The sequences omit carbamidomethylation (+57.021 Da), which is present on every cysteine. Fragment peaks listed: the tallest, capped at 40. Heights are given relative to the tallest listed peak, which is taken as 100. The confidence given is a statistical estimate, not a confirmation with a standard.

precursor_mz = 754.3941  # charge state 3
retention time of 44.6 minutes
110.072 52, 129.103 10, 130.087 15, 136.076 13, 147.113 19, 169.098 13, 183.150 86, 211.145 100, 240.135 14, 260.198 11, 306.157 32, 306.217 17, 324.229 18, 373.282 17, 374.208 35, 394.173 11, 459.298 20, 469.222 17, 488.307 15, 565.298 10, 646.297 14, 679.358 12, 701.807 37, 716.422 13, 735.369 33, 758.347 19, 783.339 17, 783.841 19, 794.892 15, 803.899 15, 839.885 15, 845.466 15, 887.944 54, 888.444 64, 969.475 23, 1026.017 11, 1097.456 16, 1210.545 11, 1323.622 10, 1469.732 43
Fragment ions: y1 +K (147.113), y2 +I (260.198), y3 +L (373.282), y4 +D (488.307), y6 +VE (716.422), y7 +E (845.466), y9^2 +FH (565.298), y12 +PQD (1469.732), y12^2 (735.369), y13^2 +H (803.899), y15^2 +PA (887.944), y16^2 +Y (969.475), y17^2 +L (1026.017), b2 +LP (211.145), b3 +L (324.229), y1-H2O (129.103), y1-NH3 (130.087), y13-H2O^2 (794.892), b3-H2O (306.217), a2 (183.150), PA internal (169.098), PAH internal (306.157), PLY internal (374.208), YPAH internal (469.222), PAHPQD internal (646.297), PLYPAH internal (679.358), immonium H (110.072), immonium Y (136.076), y15^2+i (888.444)
Candidates, best first:
1. LPLYPAHPQDFHEVEDLIK 99%
Calculated monoisotopic mass: 2260.1528 Da
Bonds covered: 12 of 18
Stretches of unproven order: L1-P2, P5-A6, P8-D10, F11-H12, V14-E15

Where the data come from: The sample derives from Homo sapiens. Fragmentation was done with HCD.